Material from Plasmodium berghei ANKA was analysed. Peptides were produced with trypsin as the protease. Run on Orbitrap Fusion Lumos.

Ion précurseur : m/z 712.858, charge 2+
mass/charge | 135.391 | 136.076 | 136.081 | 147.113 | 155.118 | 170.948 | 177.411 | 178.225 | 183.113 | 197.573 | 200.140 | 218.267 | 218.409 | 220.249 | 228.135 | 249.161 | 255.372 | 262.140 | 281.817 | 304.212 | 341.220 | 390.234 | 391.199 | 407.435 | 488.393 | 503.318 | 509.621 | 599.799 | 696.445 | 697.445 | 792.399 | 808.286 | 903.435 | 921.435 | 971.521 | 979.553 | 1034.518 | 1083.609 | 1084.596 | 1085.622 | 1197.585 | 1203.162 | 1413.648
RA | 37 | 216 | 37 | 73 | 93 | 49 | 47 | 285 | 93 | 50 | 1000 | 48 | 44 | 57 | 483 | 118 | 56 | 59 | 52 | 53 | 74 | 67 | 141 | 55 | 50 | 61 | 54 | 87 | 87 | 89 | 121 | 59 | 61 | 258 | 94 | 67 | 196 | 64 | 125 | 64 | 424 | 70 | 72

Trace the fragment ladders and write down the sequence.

The 2+ precursor ion, m/z 712.858, has neutral mass 1423.701 Da.

The y ladder begins at 19.018 (water plus a proton) and is read from the C-terminus:
y1 147.113: +128.095 = K
y2 262.140: +115.027 = D
y3 390.234: +128.094 = K
y4 503.318: +113.084 = L/I
y6 792.399: +289.081 = a gap that fits C(+57.02) + E (order open)
y7 921.435: +129.036 = E
y8 1034.518: +113.083 = L/I
y9 1197.585: +163.067 = Y
The last y ion falls 227.12 short of MH+, which corresponds to a gap that fits A + R, or L/I + N, or Q + V (order open)

The b ladder begins at 1.007 (a proton) and is read from the N-terminus:
b2 228.135: +227.128 = a gap that fits A + R, or L/I + N, or Q + V (order open)
b3 391.199: +163.064 = Y

From these steps alone: [227.128]YLE[289.081]LKDK. L is written for L/I.

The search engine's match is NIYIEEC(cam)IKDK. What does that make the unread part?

227.128: NI, 227.127 by calculation
289.081: EC(cam), 289.073 by calculation
Its calculated mass is 1423.702 Da, and the precursor gives 1423.701.

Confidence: 99%
What each peak is: imm(Y) (136.076), y1 (147.113), a2 (200.140), b2 (228.135), y2 (262.140), y3 (390.234), b3 (391.199), y4 (503.318), y6 (792.399), y7-H2O (903.435), y7 (921.435), y8 (1034.518), y9 (1197.585)